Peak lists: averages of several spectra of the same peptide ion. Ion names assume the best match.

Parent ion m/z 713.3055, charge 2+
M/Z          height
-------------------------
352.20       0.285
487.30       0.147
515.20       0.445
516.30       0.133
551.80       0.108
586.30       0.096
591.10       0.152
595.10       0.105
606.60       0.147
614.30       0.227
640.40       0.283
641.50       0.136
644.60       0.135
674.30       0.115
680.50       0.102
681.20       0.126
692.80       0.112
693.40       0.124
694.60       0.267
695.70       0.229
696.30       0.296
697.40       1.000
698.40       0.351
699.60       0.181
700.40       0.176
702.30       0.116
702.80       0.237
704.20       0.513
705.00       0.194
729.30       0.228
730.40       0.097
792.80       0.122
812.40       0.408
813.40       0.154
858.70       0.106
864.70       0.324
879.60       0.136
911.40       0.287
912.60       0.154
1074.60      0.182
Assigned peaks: 697.40 -> y6, 704.20 -> parent-H2O++, 515.20 -> b4, 812.40 -> y7, 698.40 -> y6 13C, 911.40 -> y8, 352.20 -> b3, 640.40 -> y5, 729.30 -> b6, 614.30 -> b5, 1074.60 -> y9, 912.60 -> y8 13C, 813.40 -> y7 13C, 606.60 -> y10++, 487.30 -> a4, 641.50 -> y5 13C, 516.30 -> b4 13C, 730.40 -> b6 13C, 586.30 -> a5
Putative peptide: C(+39.99)AHYVDGPHC(+57.02)VK
ID confidence: 0.99
Modified residues: cyclised carbamidomethylation on C1 and carbamidomethylation on C10; Calculated mass: 1424.5965 Da; Share of listed intensity explained: 60%; Order not shown by the fragments: C1-A2, P8-K12

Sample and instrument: Organism of origin: Rattus norvegicus. Note that fragmentation was by CID. The fragment scans are low resolution (about ±0.5 m/z).